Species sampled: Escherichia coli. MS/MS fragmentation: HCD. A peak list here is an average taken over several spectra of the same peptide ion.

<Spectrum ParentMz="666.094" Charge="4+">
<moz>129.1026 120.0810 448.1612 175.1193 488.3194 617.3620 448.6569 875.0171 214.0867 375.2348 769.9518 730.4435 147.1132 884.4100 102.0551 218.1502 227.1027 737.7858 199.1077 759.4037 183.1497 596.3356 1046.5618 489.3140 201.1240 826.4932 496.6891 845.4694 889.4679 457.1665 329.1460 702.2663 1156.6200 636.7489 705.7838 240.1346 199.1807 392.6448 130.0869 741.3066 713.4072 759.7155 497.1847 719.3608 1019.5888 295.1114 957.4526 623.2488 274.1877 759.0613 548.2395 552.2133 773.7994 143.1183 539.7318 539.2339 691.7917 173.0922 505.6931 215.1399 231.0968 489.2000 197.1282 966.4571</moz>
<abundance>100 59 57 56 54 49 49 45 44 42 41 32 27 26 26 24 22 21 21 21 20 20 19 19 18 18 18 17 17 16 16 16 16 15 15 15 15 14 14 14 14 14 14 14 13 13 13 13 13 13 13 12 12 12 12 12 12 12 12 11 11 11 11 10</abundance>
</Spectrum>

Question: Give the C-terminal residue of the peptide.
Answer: R, arginine.

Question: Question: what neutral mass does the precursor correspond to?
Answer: The value is 2660.347 Da, the product of (m/z − 1.00728) and 4.

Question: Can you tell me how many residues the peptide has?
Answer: Length: 22 residues.

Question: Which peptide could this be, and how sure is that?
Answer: EEKPEFDPILLRPVDDLELTVR + a potassium ion in place of a proton (+37.956 Da) (site open)
Estimated confidence: confident
Alternatives: none

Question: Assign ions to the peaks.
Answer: 120.0810 = Imm-F, 448.1612 = b7-H2O²⁺, 175.1193 = y1, 488.3194 = y4, 617.3620 = y5, 448.6569 = b7-NH3²⁺, 875.0171 = y15²⁺, 375.2348 = y3, 769.9518 = y13²⁺, 730.4435 = y6, 102.0551 = a1, 227.1027 = int PE, 199.1077 = int PE-CO, 759.4037 = y19³⁺ M+1, 489.3140 = y4 M+1, 201.1240 = int TV, 826.4932 = y14²⁺, 496.6891 = b8-H2O²⁺, 845.4694 = y7, 457.1665 = b7²⁺, 1156.6200 = y10, 713.4072 = y12²⁺, 497.1847 = b8-NH3²⁺, 957.4526 = b16-H2O²⁺, 274.1877 = y2, 759.0613 = y19³⁺, 505.6931 = b8²⁺, 215.1399 = int LT, 231.0968 = a2, 197.1282 = int PV, 966.4571 = b16²⁺

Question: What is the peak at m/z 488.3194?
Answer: That peak, m/z 488.3194, is y4: the last 4 residues (LTVR), charge 1+.